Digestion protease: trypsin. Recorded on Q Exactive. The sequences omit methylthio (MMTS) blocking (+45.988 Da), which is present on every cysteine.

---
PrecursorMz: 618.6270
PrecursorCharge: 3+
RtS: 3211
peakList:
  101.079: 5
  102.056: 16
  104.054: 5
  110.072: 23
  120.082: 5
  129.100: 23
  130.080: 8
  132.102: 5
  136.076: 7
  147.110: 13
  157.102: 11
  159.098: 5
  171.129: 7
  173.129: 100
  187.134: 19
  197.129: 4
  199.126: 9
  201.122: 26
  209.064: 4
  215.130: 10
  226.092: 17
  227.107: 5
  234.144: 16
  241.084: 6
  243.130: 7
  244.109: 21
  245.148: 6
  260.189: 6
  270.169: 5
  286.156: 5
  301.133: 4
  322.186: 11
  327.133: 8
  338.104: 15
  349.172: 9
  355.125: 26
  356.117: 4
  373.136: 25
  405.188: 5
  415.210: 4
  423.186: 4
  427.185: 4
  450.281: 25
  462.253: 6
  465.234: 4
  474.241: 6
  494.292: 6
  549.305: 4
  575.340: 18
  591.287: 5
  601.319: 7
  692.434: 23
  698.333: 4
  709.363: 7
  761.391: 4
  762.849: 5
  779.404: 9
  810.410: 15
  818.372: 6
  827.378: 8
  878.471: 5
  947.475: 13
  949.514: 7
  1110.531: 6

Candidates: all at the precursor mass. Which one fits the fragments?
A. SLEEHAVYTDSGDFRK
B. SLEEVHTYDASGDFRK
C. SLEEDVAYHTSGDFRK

C

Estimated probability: 99%
Interpreted peaks: 102.056 [imm E], 110.072 [imm H], 120.082 [imm F], 136.076 [imm Y], 173.129 [a2], 201.122 [b2], 450.281 [y3], 465.234 [y8-H2O²⁺], 474.241 [y8²⁺], 591.287 [y10²⁺], 698.333 [y12²⁺], 709.363 [y6], 762.849 [y13²⁺], 810.410 [y7], 818.372 [y14-H2O²⁺], 827.378 [y14²⁺], 947.475 [y8], 1110.531 [y9]